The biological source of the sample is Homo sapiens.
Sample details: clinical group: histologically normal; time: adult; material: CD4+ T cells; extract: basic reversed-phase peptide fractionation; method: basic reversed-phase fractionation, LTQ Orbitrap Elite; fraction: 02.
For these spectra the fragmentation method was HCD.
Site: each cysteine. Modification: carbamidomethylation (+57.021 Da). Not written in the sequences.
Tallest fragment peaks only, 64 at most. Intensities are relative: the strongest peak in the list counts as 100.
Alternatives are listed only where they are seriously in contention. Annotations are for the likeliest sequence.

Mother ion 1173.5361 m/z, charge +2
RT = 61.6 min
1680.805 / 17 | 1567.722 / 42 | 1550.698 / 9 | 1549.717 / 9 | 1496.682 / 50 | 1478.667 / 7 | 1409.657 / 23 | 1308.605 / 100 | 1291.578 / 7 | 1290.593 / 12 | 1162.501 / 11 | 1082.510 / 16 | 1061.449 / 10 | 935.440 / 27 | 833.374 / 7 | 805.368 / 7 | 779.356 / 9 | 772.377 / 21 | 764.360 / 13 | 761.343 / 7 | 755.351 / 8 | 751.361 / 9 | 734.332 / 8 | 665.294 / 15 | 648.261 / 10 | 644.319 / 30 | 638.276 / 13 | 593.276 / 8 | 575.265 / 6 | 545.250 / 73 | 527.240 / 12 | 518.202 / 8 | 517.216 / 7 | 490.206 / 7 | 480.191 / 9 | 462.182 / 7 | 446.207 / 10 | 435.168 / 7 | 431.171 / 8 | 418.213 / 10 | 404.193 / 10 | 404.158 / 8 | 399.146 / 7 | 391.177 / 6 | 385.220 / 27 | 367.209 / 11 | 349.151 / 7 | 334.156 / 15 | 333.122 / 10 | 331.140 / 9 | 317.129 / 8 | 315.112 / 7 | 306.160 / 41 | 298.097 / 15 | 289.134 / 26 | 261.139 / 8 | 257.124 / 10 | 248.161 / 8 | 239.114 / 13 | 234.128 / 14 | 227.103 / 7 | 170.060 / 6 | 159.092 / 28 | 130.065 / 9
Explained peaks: y2 at 248.161 | y3 at 385.220 | y4 at 545.250 | y5 at 644.319 | y6 at 772.377 | y7 at 935.440 | y8 at 1082.510 | y10 at 1308.605 | y11 at 1409.657 | y12 at 1496.682 | y13 at 1567.722 | y14 at 1680.805 | b2 at 334.156 | b3 at 391.177 | b7 at 779.356 | y3-H2O at 367.209 | y4-H2O at 527.240 | y6-NH3 at 755.351 | y10-H2O at 1290.593 | y10-NH3 at 1291.578 | y12-H2O at 1478.667 | y13-H2O at 1549.717 | y13-NH3 at 1550.698 | b5-H2O at 517.216 | b6-H2O at 648.261 | b7-H2O at 761.343 | a2 at 306.160 | a7 at 751.361 | internal PE at 227.103 | internal HT at 239.114 | internal CH at 298.097 | internal GGSM at 333.122 | internal FGGS at 349.151 | internal CHT at 399.146 | internal PEFYQ at 665.294 | internal PEFYQV at 764.360 | immonium W at 159.092
Peptide call: WFGGSMLASTPEFYQVCHTK
Est. probability: 99%
Modified residues: only the fixed ones
Chemical formula: C107H152N26O30S2
Theoretical neutral mass: 2345.0609 Da
Error: -1.4 ppm
Bond coverage: 14 of 19
Residues whose order the peaks leave open: W1-F2, G4-M6, P11-E12, T19-K20